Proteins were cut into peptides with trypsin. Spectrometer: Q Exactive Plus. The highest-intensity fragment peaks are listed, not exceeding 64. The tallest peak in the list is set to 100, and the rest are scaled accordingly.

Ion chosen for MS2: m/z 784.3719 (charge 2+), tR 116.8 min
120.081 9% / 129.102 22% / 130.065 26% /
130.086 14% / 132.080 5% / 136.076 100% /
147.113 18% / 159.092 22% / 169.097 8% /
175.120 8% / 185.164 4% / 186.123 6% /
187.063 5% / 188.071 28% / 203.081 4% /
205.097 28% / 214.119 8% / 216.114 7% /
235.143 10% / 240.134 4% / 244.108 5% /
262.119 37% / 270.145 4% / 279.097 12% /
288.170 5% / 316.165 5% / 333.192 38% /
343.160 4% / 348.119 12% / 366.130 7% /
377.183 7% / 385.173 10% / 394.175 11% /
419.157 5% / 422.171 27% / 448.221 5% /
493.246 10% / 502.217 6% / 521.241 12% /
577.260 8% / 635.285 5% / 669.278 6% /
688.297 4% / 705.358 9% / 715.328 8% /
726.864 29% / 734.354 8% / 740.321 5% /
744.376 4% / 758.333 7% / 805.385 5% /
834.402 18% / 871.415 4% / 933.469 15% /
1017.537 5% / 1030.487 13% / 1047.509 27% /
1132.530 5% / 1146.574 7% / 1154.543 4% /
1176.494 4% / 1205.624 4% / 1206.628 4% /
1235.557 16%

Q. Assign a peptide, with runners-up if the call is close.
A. [Gln->pyro-Glu]-QFYVNVEKEDWK
ID confidence: very strong

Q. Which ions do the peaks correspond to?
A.
120.081	immonium F
129.102	y1-H2O
130.086	y1-NH3
136.076	immonium Y
147.113	y1
159.092	immonium W
186.123	internal VN-CO
214.119	internal VN
316.165	y2-NH3
333.192	y2
343.160	internal NVE
377.183	internal YVN
394.175	a3
422.171	b3
448.221	y3
493.246	a4
502.217	internal EKED
521.241	b4
577.260	y4
635.285	b5
705.358	y5
734.354	b6
834.402	y6
933.469	y7
1030.487	y8-NH3
1047.509	y8
1146.574	y9
1235.557	b10

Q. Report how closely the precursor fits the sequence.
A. Compared with the calculated m/z (784.3750), the error amounts to -4.0 ppm.